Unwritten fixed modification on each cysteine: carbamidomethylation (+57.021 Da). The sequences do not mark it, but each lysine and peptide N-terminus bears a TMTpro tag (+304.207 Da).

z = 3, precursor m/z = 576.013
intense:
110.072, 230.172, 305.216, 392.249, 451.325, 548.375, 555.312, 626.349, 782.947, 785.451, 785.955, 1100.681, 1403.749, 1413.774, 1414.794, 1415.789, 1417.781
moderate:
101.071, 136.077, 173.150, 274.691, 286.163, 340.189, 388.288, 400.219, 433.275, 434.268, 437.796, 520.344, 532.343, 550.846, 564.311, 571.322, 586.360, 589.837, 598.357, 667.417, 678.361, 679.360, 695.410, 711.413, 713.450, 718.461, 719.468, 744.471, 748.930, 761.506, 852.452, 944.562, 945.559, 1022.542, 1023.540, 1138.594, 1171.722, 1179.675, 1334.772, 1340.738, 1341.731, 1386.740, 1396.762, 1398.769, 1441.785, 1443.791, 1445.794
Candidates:
- SYAPELGRPK | very high, 99%
Modifications: only the fixed ones; Elemental formula: C66[13C]14H130N16[15N]4O21; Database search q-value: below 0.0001; Source protein: Spermatogenesis-defective protein 39 homolog (Vipas39, Q8BGQ1); Observed mass: 1725.017 Da; Residues whose order the peaks leave open: P4-E5
Ions assigned: 548.375 -> y(2)+, 1100.681 -> y(7)+, 626.349 -> b(3)+, 451.325 -> y(1)+, 392.249 -> b(1)+, 305.216 -> intact tag, 555.312 -> b(2)+, 1171.722 -> y(8)+, 852.452 -> b(5)+, 1334.772 -> y(9)+, 136.077 -> Y immonium, 437.796 -> y(5)++, 550.846 -> y(7)++, 274.691 -> y(2)++, 586.360 -> y(8)++, 1023.540 -> b(7)+ 13C, 744.471 -> y(4)-NH3+, 598.357 -> a(3)+, 589.837 -> b(8)++, 340.189 -> int PEL, 1022.542 -> b(7)+, 761.506 -> y(4)+

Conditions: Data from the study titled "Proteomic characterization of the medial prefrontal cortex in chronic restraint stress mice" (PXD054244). The sample material stems from Mus musculus. Sample conditions: material: medial prefrontal cortex. Digest: trypsin. The measurements were made on Orbitrap Fusion Lumos.